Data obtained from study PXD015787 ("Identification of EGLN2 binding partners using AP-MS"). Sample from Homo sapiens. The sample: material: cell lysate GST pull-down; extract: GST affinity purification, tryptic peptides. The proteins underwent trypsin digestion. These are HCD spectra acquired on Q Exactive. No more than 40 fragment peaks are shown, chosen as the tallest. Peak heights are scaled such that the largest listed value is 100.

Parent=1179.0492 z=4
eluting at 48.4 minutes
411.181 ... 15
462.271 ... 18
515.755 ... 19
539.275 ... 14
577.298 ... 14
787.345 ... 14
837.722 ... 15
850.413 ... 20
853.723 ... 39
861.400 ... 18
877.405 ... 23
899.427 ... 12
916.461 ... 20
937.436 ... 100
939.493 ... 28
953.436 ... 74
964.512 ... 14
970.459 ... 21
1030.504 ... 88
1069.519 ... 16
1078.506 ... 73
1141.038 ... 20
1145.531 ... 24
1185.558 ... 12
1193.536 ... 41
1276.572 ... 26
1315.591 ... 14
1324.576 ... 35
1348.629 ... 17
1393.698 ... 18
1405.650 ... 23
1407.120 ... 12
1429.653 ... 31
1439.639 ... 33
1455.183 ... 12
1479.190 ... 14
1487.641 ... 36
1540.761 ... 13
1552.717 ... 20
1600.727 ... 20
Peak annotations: no ion series assigned
Sequence: no reliable match